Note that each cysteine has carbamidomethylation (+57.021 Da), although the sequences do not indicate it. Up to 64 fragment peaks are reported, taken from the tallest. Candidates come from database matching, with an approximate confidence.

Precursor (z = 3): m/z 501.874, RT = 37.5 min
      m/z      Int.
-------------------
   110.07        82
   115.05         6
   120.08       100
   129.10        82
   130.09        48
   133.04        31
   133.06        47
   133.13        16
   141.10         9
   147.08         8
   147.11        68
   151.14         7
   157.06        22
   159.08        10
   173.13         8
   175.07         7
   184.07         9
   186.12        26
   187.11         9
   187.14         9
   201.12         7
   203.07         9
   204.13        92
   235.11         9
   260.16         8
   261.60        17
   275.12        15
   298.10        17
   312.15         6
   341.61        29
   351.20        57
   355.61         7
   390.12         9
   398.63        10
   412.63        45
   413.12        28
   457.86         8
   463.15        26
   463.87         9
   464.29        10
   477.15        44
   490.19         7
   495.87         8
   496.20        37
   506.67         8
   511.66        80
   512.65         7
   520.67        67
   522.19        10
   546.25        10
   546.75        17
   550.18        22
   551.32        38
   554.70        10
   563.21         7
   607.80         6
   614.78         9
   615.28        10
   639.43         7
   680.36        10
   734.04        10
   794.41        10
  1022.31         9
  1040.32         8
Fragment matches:
y1	147.11
y2	204.13
y3	351.20
y4	464.29
y5	551.32
y6	680.36
y7	794.41
y9++	546.25
y10++	614.78
b3	413.12
b4	550.18
b5++	355.61
b6++	412.63
b7++	477.15
b8	1040.32
b8++	520.67
y1-H2O	129.10
y1-NH3	130.09
y2-H2O	186.12
y2-NH3	187.11
b8-H2O	1022.31
b8-H2O++	511.66
a4	522.19
p-H2O+++	495.87
p-NH3+++	496.20
int(SL-CO)	173.13
int(SL)	201.12
int(HH)	275.12
int(CH)	298.10
imm H	110.07
imm F	120.08
imm C(cam)	133.04
y10++ isotope	615.28
Suggested sequence: DCHHCNESLFGK - 99%
Mods: only the fixed ones; Formula: C61H90N20O21S2; Theoretical neutral mass: 1502.6031 Da; Explained intensity: 75%; Source protein: Four and a half LIM domains protein 2 (FHL2, Q14192); Residues: 6-17; Neutral mass: 1502.600 Da; Residues whose order the peaks leave open: D1-C2

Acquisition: Species sampled: Homo sapiens. Sample details: strain: HCA2-hTert; material: primary fibroblasts; genotype: wild type; treatment: heavy SILAC labeling (13C6 Arg, 13C6 Lys); time: 4 days of labeling; medium: SILAC MEM with 15% dialyzed FBS; setting: confluent quiescent culture; fraction: 8. Which fragmentation method? HCD.